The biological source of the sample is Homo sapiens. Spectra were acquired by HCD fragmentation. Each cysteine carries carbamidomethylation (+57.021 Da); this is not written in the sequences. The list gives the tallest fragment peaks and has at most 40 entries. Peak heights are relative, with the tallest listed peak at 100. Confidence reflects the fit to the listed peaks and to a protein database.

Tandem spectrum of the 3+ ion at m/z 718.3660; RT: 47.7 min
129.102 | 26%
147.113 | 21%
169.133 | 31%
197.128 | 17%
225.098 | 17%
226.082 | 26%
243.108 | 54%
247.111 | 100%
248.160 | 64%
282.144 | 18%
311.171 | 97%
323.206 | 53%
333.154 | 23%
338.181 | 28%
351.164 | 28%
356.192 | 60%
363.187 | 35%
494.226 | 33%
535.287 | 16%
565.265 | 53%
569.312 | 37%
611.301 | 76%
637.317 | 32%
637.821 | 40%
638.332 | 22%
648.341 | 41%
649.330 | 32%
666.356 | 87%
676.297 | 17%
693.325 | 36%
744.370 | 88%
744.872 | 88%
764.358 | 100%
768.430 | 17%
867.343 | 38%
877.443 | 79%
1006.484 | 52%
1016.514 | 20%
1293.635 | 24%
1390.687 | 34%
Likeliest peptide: QNLPVNPPSSLEIAQAMDTK (99%)
PTMs: none
Formula: C92H153N25O32S
Calculated mass: 2152.0834 Da
Intensity explained: 78%
Cleavages seen: 14 of 19
Residues the ladder does not order: Q1-N2, P4-N6, S9-L11
Peaks accounted for:
129.10 → y_1-H2O+
147.11 → y_1+
169.13 → internal PV-CO
197.13 → internal PV
225.10 → b_2-H2O+
226.08 → b_2-NH3+
243.11 → b_2+
248.16 → y_2+
282.14 → internal PPS
311.17 → internal PVN
338.18 → b_3-H2O+
356.19 → b_3+
363.19 → y_3+
494.23 → y_4+
535.29 → b_5-NH3+
565.27 → y_5+
611.30 → internal PPSSLE
648.34 → b_6-H2O+
649.33 → b_6-NH3+
666.36 → b_6+
676.30 → y_6-NH3+
693.33 → y_6+
744.37 → y_14++
744.87 → y_14++ isotope
764.36 → y_7+
877.44 → y_8+
1006.48 → y_9+
1016.51 → b_10-H2O+
1293.64 → y_12+
1390.69 → y_13+